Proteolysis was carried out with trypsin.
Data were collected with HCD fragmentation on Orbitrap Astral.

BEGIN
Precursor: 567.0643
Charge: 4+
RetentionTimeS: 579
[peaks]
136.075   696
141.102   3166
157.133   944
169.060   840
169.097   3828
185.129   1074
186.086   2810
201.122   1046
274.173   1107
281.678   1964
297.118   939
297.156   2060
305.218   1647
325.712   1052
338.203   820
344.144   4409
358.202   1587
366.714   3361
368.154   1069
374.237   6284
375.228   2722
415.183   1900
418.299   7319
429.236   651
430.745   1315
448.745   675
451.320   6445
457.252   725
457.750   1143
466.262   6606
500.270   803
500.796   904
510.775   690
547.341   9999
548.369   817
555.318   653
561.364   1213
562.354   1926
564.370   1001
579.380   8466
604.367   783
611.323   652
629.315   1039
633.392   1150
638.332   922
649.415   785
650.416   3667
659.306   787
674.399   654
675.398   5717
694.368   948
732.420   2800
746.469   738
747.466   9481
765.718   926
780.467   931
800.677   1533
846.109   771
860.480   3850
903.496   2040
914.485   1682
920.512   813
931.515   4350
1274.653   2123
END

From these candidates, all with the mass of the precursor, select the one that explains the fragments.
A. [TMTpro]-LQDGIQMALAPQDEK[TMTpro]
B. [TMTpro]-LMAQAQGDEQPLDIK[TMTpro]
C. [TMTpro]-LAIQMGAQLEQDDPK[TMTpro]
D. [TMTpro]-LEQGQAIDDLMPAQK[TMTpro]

D = [TMTpro]-LEQGQAIDDLMPAQK[TMTpro]. The counts of b and y ions that match are 3 for A, 2 for B, 3 for C and 14 for D.

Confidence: 99%
Peak identities: 141.102 -> int PA-CO, 157.133 -> int AI-CO, 169.097 -> int PA, 185.129 -> int AI, 186.086 -> int QG, 281.678 -> y2-NH3++, 297.156 -> int PAQ, 325.712 -> y3++, 344.144 -> int IDD, 374.237 -> y4++, 415.183 -> int AIDD, 418.299 -> b1+, 451.320 -> y1+, 547.341 -> b2+, 561.364 -> y2-H2O+, 562.354 -> y2-NH3+, 579.380 -> y2+, 611.323 -> y8++, 633.392 -> y3-NH3+, 650.416 -> y3+, 675.398 -> b3+, 732.420 -> b4+, 747.466 -> y4+, 860.480 -> b5+, 914.485 -> b6-NH3+, 931.515 -> b6+, 1274.653 -> b9+